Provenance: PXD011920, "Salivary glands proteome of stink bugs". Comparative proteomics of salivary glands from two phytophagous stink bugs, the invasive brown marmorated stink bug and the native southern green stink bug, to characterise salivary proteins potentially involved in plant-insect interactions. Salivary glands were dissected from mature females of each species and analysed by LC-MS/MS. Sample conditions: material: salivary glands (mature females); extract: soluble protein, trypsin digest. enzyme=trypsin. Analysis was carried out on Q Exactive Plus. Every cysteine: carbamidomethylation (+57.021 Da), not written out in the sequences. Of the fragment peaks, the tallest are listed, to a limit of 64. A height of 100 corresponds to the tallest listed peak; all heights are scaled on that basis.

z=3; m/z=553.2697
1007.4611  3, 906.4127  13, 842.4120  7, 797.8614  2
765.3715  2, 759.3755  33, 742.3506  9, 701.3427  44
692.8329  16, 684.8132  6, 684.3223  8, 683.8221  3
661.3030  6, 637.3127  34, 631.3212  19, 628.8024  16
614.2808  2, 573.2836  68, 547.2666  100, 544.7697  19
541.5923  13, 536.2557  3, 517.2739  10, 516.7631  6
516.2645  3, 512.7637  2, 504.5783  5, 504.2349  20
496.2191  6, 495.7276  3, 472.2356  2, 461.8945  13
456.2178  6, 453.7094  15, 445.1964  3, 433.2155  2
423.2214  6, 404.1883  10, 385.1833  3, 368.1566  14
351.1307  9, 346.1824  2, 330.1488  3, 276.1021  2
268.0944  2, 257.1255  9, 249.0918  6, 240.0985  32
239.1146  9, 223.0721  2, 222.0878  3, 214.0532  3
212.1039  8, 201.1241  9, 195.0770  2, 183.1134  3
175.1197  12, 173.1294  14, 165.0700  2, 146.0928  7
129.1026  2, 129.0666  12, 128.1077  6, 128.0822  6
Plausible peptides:
1. QQQQQTELDMVPGR (confidence 90%)
Modifications: none | Molecular formula: C67H112N22O25S | Share of listed intensity explained: 52% | Bond coverage: 6 of 13 | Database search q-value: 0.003 | Observed mass: 1656.787 Da | Residues the ladder does not order: Q5-T6, E7-G13
Marked peaks:
  175.12 y1+
  239.11 b2-H2O+
  240.10 b2-NH3+
  257.13 b2+
  368.16 b3-NH3+
  385.18 b3+
  496.22 b4-NH3+
  547.27 prec-H2O+++
  573.28 y10++
  628.80 y11-NH3++
  637.31 y11++
  692.83 y12-NH3++
  701.34 y12++
  742.35 b6+
  765.37 y13++